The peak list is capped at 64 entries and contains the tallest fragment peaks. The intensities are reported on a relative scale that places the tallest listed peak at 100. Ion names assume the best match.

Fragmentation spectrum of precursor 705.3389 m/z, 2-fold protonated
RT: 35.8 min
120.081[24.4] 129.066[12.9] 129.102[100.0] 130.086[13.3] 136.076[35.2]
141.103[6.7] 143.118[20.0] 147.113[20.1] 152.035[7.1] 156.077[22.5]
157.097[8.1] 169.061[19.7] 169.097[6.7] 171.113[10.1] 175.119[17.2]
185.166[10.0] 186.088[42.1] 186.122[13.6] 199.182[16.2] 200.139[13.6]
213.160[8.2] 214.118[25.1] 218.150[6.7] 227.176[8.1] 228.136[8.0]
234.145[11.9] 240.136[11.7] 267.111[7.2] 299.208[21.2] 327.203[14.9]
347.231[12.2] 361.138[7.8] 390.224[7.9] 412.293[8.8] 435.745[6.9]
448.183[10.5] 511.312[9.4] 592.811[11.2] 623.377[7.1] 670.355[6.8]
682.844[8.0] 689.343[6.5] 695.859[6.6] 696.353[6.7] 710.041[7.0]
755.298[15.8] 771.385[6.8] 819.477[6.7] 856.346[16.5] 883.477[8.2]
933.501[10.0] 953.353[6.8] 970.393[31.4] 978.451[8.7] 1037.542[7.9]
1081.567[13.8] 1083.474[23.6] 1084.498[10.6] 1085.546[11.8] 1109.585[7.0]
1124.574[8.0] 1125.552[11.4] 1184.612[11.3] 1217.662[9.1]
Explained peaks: 156.077: y1, 448.183: y3, 755.298: y6, 856.346: y7, 970.393: y8, 1083.474: y9, 157.097: b2, 214.118: b3, 327.203: b4, 1125.552: b11, 267.111: y2-H2O, 129.102: a2, 186.122: a3, 299.208: a4, 136.076: Imm-Y
Interpretation: GVGLLNTGSYYEH
Estimated probability: 0.99
Mass error: +0.7 ppm; Matched intensity: 40%; Cleavages seen: 9 of 12; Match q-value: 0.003; Organism: Homo sapiens; Measured neutral mass: 1408.663 Da; Cleavage: one end was not made by the enzyme; Order taken from the database: G1-V2, G8-Y10

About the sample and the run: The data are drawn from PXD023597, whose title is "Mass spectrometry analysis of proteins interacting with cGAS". Species sampled: Homo sapiens. The study looks for proteins that associate with the DNA sensor cGAS. HEK293A cells expressing SFB-tagged cGAS or an empty vector, infected with HSV-1 or mock-infected, were used for S-protein pull-down followed by mass spectrometry. PCBP2 was then followed up as a negative regulator of cGAS activity. Conditions of this sample: strain: HEK293A; material: cell lysate immunoprecipitate; extract: S-protein agarose pull-down, SDS-PAGE gel slices, trypsin digest. Proteins were proteolysed with trypsin. Spectra from LTQ Orbitrap Elite, fragmentation method HCD.